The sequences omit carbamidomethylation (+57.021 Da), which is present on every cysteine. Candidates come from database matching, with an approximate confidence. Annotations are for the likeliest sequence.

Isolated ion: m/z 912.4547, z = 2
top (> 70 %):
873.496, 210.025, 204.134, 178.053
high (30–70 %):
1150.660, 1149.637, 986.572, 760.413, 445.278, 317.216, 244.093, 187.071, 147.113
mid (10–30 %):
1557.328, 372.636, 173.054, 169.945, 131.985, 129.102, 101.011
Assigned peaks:
147.113 → y1 +K
204.134 → y2 +G
317.216 → y3 +I
445.278 → y4 +Q
760.413 → y7 +TDV
873.496 → y8 +I
986.572 → y9 +L
1149.637 → y10 +Y
173.054 → b2 +GD
129.102 → y1-H2O
187.071 → int GE
244.093 → int GEG
Best candidate: GDGEGSTAYLITDVQIGK (99%)
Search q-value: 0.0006 | Order not shown by the fragments: G1-D2, G3-A8, T12-V14

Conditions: The protein sample was treated with trypsin for digestion. Spectra were acquired on Orbitrap Fusion. The peak lists were processed by MaxQuant, which moves fragments of known charge to their 1+ m/z.